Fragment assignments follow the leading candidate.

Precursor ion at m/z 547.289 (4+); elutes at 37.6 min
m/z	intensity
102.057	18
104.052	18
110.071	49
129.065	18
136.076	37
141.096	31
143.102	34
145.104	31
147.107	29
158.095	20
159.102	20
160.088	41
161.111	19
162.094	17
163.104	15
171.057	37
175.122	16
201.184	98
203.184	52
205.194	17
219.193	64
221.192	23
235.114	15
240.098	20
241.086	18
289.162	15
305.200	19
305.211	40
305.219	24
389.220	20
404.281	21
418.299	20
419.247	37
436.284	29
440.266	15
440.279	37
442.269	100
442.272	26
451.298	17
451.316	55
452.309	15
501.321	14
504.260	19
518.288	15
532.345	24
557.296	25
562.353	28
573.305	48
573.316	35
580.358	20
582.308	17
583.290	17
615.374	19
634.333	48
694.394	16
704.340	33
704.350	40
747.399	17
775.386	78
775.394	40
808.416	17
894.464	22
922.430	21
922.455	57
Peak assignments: 104.052 (imm. M), 110.071 (imm. H), 305.211 (whole tag), 442.272 (b1), 451.316 (y1), 562.353 (y2-H2O), 573.316 (b2), 580.358 (y2), 694.394 (y3), 704.350 (b3), 775.386 (b4), 894.464 (a5), 922.455 (b5)
Rank 1: [iTRAQ8plex]-HMMAFIEQEANEK[iTRAQ8plex]
Estimated probability: 90%
Could also be: none found
Monoisotopic mass: 2185.1121 Da
Matched intensity: 25%
Cleavages seen: 8 of 12
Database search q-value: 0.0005
Order not shown by the fragments: I6-A10

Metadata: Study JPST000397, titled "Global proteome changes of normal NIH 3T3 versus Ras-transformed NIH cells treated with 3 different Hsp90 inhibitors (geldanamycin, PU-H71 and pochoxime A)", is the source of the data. Species: Mus musculus. Cell pellets after 24 h inhibitor or DMSO treatment; tryptic digestion, iTRAQ 8-plex labelling, peptide fractionation, LC-MS/MS on TripleTOF 5600, quantification with ProteinPilot. Conditions of this sample: material: cultured fibroblast cells; time: 24 h treatment; medium: DMEM with 10% fetal bovine serum; mixed in run: normal NIH-3T3 and Ras-transformed NIH-3T3 cells treated with vehicle (DMSO), geldanamycin, PU-H71 or pochoxime A. Peptides were produced with trypsin as the protease. The instrument in this experiment was TripleTOF 5600.